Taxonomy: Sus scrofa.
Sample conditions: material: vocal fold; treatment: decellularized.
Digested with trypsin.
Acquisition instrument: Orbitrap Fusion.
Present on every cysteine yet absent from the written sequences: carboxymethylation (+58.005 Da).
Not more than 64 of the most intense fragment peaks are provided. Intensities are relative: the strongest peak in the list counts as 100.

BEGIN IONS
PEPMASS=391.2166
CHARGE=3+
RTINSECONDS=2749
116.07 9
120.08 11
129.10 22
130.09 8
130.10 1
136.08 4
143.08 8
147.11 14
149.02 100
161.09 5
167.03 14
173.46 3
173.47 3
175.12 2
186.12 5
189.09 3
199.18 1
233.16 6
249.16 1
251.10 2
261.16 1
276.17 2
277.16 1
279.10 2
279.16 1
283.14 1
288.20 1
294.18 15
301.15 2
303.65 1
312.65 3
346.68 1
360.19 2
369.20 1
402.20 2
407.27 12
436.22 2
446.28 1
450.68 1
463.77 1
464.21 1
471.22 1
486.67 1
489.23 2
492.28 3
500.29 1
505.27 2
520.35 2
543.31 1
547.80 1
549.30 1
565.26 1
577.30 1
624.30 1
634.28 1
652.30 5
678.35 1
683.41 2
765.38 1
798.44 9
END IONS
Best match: STGKDYILFK [near certain, 99%]
Molecular formula: C55H86N12O16
Calculated monoisotopic mass: 1170.6285 Da
Intensity explained: 42%
Bond coverage: 8 of 9
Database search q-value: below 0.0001
Interpreted peaks: {"imm. F": 120.08, "y1-H2O": 129.10, "y1-NH3": 130.09, "imm. Y": 136.08, "y1": 147.11, "a2": 161.09, "b2": 189.09, "y2-H2O": 276.17, "y2-NH3": 277.16, "y2": 294.18, "internal-GKD": 301.15, "internal-TGKD": 402.20, "y3": 407.27, "y7 2+": 463.77, "internal-GKDY": 464.21, "b5-H2O": 471.22, "b5": 489.23, "y8 2+": 492.28, "internal-DYIL": 505.27, "y4": 520.35, "a6": 624.30, "b6-H2O": 634.28, "b6": 652.30, "y5": 683.41, "b7": 765.38, "y6": 798.44}